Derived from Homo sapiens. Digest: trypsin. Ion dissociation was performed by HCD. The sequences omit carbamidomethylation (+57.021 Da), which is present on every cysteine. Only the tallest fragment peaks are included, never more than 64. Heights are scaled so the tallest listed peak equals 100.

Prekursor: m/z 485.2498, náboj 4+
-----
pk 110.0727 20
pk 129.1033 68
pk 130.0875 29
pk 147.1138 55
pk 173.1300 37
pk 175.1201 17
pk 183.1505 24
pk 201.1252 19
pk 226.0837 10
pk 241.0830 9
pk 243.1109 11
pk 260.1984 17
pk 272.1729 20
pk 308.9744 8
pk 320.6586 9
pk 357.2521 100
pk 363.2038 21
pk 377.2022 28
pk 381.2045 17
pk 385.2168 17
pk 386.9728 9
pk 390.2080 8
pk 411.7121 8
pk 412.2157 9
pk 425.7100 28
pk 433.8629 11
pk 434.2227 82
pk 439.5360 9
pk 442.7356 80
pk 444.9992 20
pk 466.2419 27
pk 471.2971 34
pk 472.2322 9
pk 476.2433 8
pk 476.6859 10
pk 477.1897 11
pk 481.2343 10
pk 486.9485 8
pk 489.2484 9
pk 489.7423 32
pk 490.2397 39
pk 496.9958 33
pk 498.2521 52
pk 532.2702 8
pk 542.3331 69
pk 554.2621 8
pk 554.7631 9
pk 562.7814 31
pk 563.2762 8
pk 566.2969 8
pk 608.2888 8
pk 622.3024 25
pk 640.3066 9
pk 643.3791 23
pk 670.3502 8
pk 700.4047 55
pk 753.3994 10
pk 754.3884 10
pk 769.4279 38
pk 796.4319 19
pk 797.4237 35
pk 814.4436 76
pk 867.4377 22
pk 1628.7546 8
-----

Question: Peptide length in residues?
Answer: Its length is 18 residues.

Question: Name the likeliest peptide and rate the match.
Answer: KAEHSSINQENGTANPIK (prob. 99%)

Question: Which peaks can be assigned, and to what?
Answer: 110.0727 H immonium | 129.1033 y1-H2O | 130.0875 y1-NH3 | 147.1138 y1 | 173.1300 int. SI-CO | 201.1252 int. SI | 243.1109 int. NQ | 260.1984 y2 | 320.6586 b6++ | 357.2521 y3 | 377.2022 b7++ | 425.7100 b8-NH3++ | 434.2227 b8++ | 466.2419 b4 | 471.2971 y4 | 489.2484 b9-H2O++ | 489.7423 b9-NH3++ | 490.2397 b9-NH3++ 13C | 498.2521 b9++ | 542.3331 y5 | 554.2621 b10-NH3++ | 554.7631 b10-NH3++ 13C | 622.3024 b6-H2O | 640.3066 b6 | 643.3791 y6 | 700.4047 y7 | 753.3994 b7 | 796.4319 y8-H2O | 797.4237 y8-NH3 | 814.4436 y8 | 867.4377 b8

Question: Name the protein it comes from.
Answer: BMP-2-inducible protein kinase (BMP2K, Q9NSY1), residues 693 to 710.

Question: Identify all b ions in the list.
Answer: b4, b6, b7, b8 and b9.

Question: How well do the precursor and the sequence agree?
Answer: The m/z should be 485.2473 in theory, so the error is +5.1 ppm.